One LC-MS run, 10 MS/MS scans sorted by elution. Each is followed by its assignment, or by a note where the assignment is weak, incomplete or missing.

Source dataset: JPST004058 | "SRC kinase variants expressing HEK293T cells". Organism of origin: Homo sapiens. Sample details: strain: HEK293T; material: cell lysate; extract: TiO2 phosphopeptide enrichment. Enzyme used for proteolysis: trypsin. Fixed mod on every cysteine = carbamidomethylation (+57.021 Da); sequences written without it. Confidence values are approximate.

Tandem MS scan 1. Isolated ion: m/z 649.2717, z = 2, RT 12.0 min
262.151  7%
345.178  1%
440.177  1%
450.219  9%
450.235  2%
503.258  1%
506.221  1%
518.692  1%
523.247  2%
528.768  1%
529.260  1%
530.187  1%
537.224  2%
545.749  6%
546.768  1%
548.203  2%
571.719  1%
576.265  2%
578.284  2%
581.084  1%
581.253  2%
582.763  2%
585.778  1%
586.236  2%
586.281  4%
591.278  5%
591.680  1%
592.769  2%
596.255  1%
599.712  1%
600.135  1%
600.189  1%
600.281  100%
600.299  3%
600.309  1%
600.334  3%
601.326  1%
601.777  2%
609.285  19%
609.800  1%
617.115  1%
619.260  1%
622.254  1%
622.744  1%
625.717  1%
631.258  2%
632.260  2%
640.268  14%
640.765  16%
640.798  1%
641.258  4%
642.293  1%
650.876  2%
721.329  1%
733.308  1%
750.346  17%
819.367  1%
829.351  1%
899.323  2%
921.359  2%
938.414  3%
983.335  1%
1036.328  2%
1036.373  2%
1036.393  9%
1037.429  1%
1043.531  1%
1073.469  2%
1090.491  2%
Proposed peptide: HSRS(+79.97)PFEDSR
Certainty: 0.98
Peak labels: y2 262.151, y4 506.221, y6 750.346, y8^2+ 537.224, b4 548.203, b7 921.359, b8 1036.393, b8^2+ 518.692, y6-NH3 733.308, y7-H3PO4 819.367, y7-H2O 899.323, b4-H3PO4 450.219, b4-H2O 530.187, b8-H3PO4 938.414, p-H3PO4^2+ 600.281, p-H2O^2+ 640.268, p-NH3^2+ 640.765

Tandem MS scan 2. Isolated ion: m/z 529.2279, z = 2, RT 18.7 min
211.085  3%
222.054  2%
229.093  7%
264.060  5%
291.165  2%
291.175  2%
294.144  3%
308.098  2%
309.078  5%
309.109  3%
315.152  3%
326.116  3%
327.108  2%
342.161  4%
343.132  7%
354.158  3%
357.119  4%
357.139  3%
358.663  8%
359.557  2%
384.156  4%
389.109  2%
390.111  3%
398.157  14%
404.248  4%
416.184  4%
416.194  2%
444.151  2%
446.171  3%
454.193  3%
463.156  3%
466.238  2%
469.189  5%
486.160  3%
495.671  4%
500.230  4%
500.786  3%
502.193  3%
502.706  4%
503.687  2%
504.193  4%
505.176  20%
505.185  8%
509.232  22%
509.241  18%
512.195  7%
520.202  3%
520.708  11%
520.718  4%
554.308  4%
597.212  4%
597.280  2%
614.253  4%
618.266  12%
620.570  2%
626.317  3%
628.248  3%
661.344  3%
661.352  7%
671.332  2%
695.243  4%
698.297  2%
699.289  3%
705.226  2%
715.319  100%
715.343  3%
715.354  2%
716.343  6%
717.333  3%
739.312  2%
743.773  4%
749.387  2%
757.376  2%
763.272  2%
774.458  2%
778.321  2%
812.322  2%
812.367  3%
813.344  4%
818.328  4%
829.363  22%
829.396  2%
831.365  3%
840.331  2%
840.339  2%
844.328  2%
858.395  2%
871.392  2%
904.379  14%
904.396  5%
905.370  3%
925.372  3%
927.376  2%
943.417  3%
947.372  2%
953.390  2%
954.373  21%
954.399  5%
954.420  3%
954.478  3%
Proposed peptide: NNNPLY(+79.97)SR
Certainty: 0.99
Peak labels: y3 505.176, y4 618.266, y5 715.319, y6 829.363, y7 943.417, b2 229.093, b3 343.132, y5-NH3 698.297, b2-H2O 211.085, p-NH3^2+ 520.718, internal LY(+79.97)S 444.151

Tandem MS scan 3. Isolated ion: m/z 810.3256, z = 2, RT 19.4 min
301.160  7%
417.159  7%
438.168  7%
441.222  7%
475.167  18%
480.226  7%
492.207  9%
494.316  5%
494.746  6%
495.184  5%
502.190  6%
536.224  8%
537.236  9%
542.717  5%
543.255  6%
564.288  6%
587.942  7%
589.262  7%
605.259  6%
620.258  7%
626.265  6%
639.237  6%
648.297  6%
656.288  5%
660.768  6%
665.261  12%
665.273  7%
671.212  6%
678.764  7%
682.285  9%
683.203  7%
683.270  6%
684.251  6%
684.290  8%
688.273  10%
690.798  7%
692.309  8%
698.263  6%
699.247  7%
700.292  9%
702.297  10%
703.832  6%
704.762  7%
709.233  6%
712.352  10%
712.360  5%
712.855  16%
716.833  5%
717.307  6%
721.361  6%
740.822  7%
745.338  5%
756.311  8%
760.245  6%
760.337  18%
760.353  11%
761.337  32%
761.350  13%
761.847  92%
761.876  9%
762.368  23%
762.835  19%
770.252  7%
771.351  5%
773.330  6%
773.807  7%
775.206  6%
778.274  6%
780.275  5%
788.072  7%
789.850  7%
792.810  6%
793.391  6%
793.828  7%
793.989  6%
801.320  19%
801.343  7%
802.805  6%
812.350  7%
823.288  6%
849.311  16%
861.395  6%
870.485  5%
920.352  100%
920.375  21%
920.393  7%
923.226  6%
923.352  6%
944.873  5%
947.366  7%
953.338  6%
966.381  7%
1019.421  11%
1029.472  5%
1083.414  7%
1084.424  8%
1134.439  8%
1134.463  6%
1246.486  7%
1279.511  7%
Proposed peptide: GTSQYYPSY(+79.97)SGSSR
Certainty: 0.75
Other possibilities: anything else, probability 0.25
Peak labels: y7 823.288, y8 920.352, y9 1083.414, y10 1246.486, b5 537.236, b6 700.292, y11-H2O^2+ 678.764, b6-H2O 682.285, b6-NH3 683.270, p-H3PO4^2+ 761.337, p-H2O^2+ 801.320, y9 isotope 1084.424

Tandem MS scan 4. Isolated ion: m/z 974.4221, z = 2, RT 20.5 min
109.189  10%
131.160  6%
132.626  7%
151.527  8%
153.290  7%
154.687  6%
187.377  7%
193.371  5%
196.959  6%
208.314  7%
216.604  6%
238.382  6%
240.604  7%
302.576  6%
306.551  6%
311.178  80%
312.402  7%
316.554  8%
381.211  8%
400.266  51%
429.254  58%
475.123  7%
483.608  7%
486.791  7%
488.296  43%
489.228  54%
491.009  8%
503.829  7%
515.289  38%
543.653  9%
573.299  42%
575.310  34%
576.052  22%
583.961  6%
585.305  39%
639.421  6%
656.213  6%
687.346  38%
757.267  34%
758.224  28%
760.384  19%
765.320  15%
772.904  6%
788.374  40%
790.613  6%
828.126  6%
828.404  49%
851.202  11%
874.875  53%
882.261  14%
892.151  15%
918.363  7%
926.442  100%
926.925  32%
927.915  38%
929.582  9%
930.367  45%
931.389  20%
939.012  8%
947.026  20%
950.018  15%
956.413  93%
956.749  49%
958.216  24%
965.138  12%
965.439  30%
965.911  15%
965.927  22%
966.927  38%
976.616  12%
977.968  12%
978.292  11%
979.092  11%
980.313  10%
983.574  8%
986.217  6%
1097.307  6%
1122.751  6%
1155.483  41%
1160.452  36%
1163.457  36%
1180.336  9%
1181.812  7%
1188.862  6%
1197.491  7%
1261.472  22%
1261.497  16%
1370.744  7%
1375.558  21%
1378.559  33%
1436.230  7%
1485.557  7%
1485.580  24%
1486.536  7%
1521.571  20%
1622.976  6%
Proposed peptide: ISQVSSGETEY(+79.97)NPTEAR
Certainty: 0.90
Peak labels: y5 573.299, y6 687.346, y7 930.367, y9 1160.452, b5 515.289, b8 788.374, b11 1261.497, b12 1375.558, a8 760.384, p-NH3^2+ 965.911

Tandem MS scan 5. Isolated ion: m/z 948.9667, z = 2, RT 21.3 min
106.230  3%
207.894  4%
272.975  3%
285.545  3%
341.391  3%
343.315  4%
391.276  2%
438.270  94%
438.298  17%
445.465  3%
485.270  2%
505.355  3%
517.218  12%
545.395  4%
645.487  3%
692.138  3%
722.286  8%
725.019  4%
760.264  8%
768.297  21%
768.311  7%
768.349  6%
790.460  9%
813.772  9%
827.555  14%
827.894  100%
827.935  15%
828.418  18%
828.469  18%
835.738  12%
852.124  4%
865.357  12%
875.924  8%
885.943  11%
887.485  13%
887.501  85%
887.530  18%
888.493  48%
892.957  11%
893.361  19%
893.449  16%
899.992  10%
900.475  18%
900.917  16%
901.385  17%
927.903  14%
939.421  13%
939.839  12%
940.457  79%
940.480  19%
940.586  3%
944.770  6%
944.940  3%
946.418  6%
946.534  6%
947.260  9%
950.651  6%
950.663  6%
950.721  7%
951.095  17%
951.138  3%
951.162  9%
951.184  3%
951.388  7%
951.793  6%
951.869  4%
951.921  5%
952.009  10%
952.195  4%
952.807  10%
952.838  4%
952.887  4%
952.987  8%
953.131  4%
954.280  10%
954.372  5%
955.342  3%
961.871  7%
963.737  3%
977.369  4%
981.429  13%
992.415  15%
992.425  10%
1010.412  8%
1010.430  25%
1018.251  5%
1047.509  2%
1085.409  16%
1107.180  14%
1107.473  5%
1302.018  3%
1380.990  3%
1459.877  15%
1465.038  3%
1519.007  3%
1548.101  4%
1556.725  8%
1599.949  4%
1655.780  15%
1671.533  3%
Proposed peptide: NKPGPY(+79.97)SSVPPPSAPPPK
Certainty: 0.90
Peak labels: y4 438.270, y8 790.460, y9 887.501, y16^2+ 827.894, b9 1010.430, b10 1107.473, b15 1556.725, b17^2+ 875.924, y10-NH3^2+ 485.270, b8-H2O 893.361, b9-H2O 992.425, p-H3PO4^2+ 899.992, p-NH3^2+ 940.457

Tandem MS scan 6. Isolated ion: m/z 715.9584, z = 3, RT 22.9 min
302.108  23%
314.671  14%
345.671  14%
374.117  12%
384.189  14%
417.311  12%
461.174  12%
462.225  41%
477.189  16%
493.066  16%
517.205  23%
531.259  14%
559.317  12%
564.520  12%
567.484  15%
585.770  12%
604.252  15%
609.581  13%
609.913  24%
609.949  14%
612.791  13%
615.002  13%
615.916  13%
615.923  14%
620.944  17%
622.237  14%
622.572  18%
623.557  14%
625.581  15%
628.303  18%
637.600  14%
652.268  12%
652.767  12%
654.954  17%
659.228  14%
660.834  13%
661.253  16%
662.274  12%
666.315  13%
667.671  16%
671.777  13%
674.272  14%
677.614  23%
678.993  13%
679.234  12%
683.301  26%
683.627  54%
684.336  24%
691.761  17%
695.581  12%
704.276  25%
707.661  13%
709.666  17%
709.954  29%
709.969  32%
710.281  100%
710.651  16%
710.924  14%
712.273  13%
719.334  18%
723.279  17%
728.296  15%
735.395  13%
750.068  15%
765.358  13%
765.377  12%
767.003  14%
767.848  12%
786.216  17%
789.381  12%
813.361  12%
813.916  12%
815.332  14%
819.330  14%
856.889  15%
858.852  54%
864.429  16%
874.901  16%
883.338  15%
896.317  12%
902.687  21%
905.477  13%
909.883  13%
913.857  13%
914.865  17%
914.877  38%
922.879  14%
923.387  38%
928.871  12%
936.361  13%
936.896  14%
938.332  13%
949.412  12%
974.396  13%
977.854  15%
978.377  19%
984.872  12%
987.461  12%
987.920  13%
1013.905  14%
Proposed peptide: DWQSYYY(+79.97)HHPQDRDR
Certainty: 0.75
Other possibilities: DWQSYY(+79.97)YHHPQDRDR, probability 0.10; anything else, probability 0.15
The doubt is over which residue is modified.
Peak labels for the first candidate: y7^2+ 462.225, y9^2+ 652.268, y11^2+ 815.332, y12^2+ 858.852, y13^2+ 922.879, y14^3+ 677.614, b4 517.205, b13^2+ 928.871, b14-NH3^2+ 977.854, p-H3PO4^3+ 683.301, p-H2O^3+ 709.954, p-NH3^3+ 710.281, y9^2+ isotope 652.767

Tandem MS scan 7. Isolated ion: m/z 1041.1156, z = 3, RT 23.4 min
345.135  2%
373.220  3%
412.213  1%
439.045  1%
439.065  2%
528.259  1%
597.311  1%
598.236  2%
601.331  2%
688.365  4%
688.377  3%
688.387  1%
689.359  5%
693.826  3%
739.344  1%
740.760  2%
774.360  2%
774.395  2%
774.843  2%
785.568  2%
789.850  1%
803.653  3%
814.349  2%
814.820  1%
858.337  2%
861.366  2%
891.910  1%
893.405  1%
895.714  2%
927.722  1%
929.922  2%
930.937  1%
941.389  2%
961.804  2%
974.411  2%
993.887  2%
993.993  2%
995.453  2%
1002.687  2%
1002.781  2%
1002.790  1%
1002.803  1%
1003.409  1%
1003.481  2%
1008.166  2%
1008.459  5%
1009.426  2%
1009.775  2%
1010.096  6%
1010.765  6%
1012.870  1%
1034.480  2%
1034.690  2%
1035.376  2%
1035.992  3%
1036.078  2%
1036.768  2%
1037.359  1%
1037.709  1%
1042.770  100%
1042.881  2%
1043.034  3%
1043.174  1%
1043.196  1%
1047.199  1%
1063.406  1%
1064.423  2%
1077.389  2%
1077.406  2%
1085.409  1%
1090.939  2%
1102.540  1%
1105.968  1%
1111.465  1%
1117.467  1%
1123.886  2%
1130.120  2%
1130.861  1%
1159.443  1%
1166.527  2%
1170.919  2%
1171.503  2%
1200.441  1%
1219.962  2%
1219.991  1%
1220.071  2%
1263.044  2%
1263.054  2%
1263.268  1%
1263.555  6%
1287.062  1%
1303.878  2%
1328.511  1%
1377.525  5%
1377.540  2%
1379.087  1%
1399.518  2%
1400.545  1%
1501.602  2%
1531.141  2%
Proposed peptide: SLAASS(+79.97)PPPCSQPSQCPEEKPQESSPMK
Certainty: 0.30
Other possibilities: SLAAS(+79.97)SPPPCSQPSQCPEEKPQESSPMK, probability 0.10; S(+79.97)LAASSPPPCSQPSQCPEEKPQESSPMK, probability 0.10; anything else, probability 0.50
The doubt is over which residue is modified.
Peak labels for the first candidate: y12^2+ 693.826, y16^2+ 929.922, y19^2+ 1117.467, y22^2+ 1263.054, y26^3+ 974.411, b23^2+ 1287.062, b5-H2O 412.213, p-H3PO4^3+ 1008.459

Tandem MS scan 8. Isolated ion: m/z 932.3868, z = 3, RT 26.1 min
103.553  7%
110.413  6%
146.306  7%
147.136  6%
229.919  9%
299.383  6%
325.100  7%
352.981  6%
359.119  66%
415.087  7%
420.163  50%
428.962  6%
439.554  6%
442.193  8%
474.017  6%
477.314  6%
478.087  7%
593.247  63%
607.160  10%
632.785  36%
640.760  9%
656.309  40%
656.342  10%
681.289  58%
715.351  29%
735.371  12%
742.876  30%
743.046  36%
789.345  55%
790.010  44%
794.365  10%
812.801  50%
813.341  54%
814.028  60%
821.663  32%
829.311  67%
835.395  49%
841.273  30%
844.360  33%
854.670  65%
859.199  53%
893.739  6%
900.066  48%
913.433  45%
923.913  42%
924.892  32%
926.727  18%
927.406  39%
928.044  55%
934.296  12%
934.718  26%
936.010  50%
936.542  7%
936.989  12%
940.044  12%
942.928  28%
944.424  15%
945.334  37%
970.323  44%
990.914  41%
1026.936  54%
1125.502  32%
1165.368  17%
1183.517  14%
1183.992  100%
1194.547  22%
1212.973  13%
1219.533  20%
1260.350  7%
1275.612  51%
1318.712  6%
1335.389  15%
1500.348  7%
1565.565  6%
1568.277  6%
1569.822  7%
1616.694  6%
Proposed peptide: GEGDAPFS(+79.97)EPGTTSTQRPSS(+79.97)PETATK
Certainty: 0.15
Other possibilities: GEGDAPFS(+79.97)EPGTTSTQRPSSPET(+79.97)ATK, probability 0.15; GEGDAPFS(+79.97)EPGTTSTQRPSSPETAT(+79.97)K, probability 0.10; anything else, probability 0.60
The doubt is over which residue is modified.
Peak labels for the first candidate: y7 813.341, y17^2+ 913.433, y21^2+ 1183.517, b4 359.119, b8 841.273, b9 970.323, y7-H3PO4 715.351, y11-NH3^2+ 632.785, b19-H3PO4^2+ 942.928, p-NH3^3+ 926.727

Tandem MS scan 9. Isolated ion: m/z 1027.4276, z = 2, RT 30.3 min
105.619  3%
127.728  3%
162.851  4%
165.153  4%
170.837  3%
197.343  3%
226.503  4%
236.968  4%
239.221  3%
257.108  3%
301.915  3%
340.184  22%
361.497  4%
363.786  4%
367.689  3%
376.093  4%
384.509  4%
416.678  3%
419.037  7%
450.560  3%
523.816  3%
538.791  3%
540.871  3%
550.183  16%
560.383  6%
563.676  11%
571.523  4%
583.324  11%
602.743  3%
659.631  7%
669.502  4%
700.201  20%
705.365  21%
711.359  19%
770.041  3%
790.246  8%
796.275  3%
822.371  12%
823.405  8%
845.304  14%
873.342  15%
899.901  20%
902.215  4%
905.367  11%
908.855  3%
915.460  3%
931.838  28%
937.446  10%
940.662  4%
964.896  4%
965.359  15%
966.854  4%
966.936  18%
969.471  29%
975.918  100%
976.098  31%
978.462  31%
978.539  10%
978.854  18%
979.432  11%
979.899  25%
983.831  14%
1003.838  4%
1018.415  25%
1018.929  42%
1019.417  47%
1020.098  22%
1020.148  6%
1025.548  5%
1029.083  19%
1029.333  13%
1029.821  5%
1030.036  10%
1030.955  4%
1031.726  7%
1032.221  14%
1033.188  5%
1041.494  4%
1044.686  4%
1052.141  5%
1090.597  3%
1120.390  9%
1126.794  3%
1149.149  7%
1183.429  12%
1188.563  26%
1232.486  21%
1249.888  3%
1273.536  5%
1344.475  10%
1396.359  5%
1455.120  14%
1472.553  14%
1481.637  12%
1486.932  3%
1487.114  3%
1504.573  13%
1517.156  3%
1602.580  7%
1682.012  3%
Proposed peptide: LPEIEEYY(+79.97)DGNTSSNSR
Certainty: 0.45
Other possibilities: LPEIEEY(+79.97)YDGNTSSNSR, probability 0.45
The doubt is over which residue is modified.
Peak labels for the first candidate: y8 822.371, y12 1472.553, b3 340.184, b6 711.359, b9 1232.486, b12 1504.573, p-H2O^2+ 1018.415, p-NH3^2+ 1018.929

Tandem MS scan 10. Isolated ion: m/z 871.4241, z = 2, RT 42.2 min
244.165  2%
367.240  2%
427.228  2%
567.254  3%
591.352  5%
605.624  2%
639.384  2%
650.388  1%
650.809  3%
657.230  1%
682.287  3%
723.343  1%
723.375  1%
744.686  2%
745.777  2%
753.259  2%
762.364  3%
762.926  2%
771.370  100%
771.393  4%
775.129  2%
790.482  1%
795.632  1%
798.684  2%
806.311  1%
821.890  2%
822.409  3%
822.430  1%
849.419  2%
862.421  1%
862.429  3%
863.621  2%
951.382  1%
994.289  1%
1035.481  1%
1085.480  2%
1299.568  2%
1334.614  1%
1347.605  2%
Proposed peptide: VTPPEGY(+79.97)EVVTVFPK
Certainty: 0.90
Peak labels: y2 244.165, y5 591.352, y11 1347.605, y13^2+ 771.370, y14^2+ 821.890, y13-H2O^2+ 762.364, b7-H2O 806.311, p-H3PO4^2+ 822.430, p-H2O^2+ 862.421